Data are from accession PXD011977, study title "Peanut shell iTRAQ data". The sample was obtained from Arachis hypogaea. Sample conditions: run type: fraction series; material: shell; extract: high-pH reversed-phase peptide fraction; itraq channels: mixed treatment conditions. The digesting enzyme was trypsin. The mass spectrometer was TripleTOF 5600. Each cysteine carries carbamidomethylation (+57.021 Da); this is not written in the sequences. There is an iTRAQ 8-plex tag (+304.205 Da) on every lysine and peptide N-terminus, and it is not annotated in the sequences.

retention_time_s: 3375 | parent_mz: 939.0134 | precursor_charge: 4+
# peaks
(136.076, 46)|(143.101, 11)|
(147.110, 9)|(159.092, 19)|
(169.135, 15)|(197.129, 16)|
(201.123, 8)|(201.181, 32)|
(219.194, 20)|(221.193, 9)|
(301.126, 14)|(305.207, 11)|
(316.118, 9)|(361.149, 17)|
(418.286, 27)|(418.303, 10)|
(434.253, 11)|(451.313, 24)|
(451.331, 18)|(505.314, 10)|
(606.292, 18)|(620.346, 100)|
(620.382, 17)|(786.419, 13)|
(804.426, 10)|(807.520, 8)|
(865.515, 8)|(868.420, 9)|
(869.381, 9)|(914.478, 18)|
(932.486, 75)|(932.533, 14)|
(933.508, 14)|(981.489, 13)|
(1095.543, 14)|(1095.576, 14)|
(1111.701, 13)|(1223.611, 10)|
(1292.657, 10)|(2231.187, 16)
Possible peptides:
  LSDPSQYQSIVDAEWNIIYDKLDK: 0.90
Calculated mass: 3752.0077 Da; Share of listed intensity explained: 58%; Bond coverage: 11 of 23; Order not fixed by the main ion series: P4-S5, S9-V11, D12-W15, N16-D20, K21-D23
Ions assigned: 136.08: imm(Y), 159.09: imm(W), 201.12: int SI, 301.13: int WN, 305.21: cleaved tag, 418.30: b1, 451.31: y1, 505.31: b2, 620.35: b3, 786.42: b5-H2O, 804.43: b5, 865.52: y9++, 914.48: b6-H2O, 932.49: b6, 1095.58: b7, 1111.70: y4, 1223.61: b8, 1292.66: b9-H2O, 2231.19: y13